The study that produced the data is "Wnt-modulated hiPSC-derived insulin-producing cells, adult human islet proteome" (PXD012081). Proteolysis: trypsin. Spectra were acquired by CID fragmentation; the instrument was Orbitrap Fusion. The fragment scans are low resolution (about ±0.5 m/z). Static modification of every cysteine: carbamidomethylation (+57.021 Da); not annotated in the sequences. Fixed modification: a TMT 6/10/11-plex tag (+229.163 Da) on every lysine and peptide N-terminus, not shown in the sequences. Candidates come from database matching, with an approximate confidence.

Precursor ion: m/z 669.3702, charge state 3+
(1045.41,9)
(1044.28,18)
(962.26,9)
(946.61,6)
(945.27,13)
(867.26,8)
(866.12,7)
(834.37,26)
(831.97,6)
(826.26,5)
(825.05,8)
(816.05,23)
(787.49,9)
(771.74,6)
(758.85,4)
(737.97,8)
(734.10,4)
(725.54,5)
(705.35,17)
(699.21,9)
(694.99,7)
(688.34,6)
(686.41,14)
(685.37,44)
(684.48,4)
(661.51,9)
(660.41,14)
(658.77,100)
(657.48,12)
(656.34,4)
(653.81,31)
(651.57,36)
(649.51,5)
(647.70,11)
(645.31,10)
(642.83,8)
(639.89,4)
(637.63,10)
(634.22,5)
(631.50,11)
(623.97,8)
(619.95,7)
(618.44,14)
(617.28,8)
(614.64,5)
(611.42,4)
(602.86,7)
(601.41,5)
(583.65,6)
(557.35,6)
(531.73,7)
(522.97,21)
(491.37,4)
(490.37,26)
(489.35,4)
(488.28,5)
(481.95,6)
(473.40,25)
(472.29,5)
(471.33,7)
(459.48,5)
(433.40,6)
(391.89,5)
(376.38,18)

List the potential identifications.
DVLQPYVQESQNK 99%

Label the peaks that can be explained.
y1 376.38 | y6++ 481.95 | y2 490.37 | y2 isotope 491.37 | b7++ 522.97 | b3 557.35 | y3 618.44 | b9++ 651.57 | b4 685.37 | b4 isotope 686.41 | y4-NH3 688.34 | y4 705.35 | y10++ 725.54 | b11++ 758.85 | b12++ 816.05 | y5 834.37 | b6 945.27 | y6 962.26

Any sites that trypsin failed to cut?
Zero.